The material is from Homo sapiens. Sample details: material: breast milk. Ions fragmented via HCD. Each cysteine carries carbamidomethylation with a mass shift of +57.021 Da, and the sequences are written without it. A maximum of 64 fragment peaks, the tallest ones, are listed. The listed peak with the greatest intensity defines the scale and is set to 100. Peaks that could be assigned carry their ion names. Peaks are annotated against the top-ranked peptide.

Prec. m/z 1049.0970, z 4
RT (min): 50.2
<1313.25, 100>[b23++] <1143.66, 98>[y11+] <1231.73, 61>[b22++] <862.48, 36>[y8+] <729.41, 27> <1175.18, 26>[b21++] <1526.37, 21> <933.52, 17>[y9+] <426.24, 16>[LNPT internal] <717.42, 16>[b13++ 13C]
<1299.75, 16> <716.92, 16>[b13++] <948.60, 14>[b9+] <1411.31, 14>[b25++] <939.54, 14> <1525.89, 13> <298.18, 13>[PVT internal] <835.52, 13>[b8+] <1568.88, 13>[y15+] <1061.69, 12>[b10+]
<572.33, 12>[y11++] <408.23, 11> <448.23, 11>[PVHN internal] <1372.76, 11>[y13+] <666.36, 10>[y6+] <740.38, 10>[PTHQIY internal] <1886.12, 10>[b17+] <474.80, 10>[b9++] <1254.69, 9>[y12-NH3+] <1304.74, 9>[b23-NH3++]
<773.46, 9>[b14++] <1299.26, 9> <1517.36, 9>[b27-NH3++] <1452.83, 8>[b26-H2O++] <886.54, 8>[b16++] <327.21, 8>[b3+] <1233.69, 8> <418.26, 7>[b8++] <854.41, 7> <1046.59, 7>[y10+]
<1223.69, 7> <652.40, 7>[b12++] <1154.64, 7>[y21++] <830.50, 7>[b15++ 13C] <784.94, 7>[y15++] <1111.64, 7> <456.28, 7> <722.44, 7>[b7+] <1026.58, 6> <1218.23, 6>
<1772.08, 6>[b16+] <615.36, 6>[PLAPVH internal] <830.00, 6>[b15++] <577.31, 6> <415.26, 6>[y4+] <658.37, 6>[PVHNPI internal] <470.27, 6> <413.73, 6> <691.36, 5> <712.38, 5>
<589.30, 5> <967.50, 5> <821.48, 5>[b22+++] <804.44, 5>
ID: RAVPVQALLLNQELLLNPTHQIYPVTQPLAPVHNPISV
Confidence in the match: 99%
Modifications: none | Source protein: Beta-casein (CSN2, P05814) | Position in protein: 189-226 | Organism: Homo sapiens